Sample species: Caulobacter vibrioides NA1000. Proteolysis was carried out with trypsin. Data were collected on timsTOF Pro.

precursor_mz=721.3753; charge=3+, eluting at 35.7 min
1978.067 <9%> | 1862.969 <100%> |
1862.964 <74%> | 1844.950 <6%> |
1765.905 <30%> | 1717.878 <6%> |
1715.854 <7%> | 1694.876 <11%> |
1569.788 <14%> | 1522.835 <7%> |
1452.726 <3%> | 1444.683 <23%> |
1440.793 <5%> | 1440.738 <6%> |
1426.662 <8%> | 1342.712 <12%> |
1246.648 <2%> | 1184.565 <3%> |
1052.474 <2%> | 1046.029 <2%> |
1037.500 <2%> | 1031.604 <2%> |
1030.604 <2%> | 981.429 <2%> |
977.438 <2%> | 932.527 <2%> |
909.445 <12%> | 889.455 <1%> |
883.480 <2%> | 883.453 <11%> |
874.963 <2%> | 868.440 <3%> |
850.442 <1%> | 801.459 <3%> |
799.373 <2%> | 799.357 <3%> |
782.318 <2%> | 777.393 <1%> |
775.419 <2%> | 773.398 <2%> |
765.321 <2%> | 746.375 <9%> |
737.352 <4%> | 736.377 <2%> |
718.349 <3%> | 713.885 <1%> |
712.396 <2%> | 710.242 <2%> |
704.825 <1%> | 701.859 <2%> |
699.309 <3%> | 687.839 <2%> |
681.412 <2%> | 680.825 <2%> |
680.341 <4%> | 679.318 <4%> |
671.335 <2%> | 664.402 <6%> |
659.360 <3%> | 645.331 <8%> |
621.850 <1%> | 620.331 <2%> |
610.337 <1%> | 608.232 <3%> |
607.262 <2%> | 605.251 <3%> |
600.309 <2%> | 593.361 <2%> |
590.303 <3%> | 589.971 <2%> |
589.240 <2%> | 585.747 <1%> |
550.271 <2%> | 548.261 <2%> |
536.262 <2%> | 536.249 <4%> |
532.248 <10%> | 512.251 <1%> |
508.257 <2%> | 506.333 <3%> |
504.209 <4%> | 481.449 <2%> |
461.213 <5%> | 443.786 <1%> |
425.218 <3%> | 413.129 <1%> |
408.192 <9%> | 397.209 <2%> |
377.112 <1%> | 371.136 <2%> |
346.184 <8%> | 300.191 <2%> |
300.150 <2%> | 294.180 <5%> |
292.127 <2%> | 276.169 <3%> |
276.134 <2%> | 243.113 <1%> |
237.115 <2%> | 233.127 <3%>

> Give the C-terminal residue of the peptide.
Lysine, written K.

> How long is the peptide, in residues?
Its length is 20 residues.

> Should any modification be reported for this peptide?
No modifications to list.

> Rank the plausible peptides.
ADIPAGDYTLDKTHASLVFK (secure, 99%)

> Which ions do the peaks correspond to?
y2-H2O 276.17; y2 294.18; b3 300.15; internal SLV 300.19; b4 397.21; internal PAGDY 504.21; y4 506.33; y5 593.36; internal PAGDYT 605.25; y6 664.40; y7 801.46; y16^2+ 883.45; y9 1030.60; y9 13C 1031.60; y19^2+ 1046.03; y12-NH3 1342.71; y13 1522.84; y15 1694.88; y16 1765.91; y17-H2O 1844.95; y17 1862.96

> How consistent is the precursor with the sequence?
Compared with the calculated m/z (721.3758), the error amounts to -0.7 ppm.

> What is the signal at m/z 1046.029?
m/z 1046.029 is identified as y19^2+, representing the last 19 residues (DIPAGDYTLDKTHASLVFK), charge 2+.